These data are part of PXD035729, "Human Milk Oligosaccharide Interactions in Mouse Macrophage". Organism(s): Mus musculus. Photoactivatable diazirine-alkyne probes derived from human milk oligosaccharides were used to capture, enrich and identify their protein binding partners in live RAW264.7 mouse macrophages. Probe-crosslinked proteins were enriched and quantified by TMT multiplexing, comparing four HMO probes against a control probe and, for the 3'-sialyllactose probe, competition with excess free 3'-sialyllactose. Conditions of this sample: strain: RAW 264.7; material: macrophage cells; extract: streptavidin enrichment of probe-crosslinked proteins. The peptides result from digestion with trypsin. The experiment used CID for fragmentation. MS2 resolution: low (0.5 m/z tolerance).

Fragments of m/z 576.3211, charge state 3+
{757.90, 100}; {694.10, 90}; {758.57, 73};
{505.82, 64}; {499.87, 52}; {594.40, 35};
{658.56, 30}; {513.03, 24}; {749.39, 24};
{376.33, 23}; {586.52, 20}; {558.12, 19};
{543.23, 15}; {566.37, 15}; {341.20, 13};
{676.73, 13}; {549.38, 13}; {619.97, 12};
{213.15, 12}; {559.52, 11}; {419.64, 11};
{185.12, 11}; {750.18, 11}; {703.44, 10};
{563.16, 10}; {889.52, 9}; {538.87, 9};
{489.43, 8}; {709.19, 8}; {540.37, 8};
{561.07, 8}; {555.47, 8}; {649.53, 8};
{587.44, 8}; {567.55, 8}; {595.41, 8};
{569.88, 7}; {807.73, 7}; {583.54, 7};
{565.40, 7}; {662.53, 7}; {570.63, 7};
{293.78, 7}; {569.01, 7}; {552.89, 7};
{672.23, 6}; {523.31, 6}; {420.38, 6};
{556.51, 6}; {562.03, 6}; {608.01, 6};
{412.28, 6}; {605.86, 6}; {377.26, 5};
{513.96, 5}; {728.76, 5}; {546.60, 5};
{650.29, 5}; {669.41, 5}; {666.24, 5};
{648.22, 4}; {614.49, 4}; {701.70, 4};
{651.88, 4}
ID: LVQAQYWHDPIK(+229.16)
Estimated confidence: near certain
Mods: a TMT 6/10/11-plex tag on K12 | Elemental formula: C79[13C]4H124N19[15N]O20 | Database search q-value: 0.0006 | Protein match: Palmitoyl-protein thioesterase 1 (Ppt1, O88531) | Protein's organism: Mus musculus | Neutral mass: 1725.941 Da
Ion assignments:
y1 376.33
y2 489.43
y3 586.52
y6++ 513.03
y7++ 594.40
y8++ 658.56
y9++ 694.10
y10++ 757.90
y10+++ 505.82
y11++ 807.73
y11+++ 538.87
b2 213.15
b3 341.20
b4 412.28
b5 540.37
b6 703.44
b7 889.52
b10++ 619.97
b11++ 676.73
b5-NH3 523.31
a2 185.12
y1 iso1 377.26
y3 iso1 587.44